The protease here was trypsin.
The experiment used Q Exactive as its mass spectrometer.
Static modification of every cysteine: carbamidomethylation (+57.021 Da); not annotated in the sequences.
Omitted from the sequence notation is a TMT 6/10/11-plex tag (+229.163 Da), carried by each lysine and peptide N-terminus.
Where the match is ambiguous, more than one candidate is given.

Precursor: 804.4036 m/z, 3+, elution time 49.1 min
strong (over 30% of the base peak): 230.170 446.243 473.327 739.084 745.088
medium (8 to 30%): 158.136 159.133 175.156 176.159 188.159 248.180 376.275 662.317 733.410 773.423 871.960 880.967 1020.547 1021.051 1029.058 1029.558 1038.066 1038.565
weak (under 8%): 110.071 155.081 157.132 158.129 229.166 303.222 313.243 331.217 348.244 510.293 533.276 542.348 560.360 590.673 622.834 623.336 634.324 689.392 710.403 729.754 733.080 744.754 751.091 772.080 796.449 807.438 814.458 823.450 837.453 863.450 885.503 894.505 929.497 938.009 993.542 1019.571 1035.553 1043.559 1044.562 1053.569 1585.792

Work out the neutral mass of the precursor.
The calculation (m/z − 1.00728) × 3 returns 2410.189 Da.

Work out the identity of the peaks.
| m/z | ion |
|---|---|
| 376.275 | y(1) +K |
| 473.327 | y(2) +P |
| 331.217 | b(1) +T |
| 446.243 | b(2) +D |
| 533.276 | b(3) +S |
| 662.317 | b(4) +E |
| 1019.571 | b(5) +K |
| 510.293 | b(5) 2+ |
| 710.403 | b(8) 2+ +PFR |
| 542.348 | y(3)-H3PO4 |
| 773.423 | b(10)-H3PO4 2+ |
| 837.453 | b(11)-H3PO4 2+ |
| 303.222 | a(1) |
| 634.324 | a(4) |
| 230.170 | cleaved tag |

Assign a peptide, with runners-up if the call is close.
TDSEKPFRGS(+79.97)QS(+79.97)PK, probability 0.99

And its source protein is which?
Thyroid hormone receptor-associated protein 3 (THRAP3, Q9Y2W1), residues 397 to 410.

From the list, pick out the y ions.
y1 and y2.

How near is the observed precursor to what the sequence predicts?
theoretical_mz=804.4041; error=-0.6 ppm.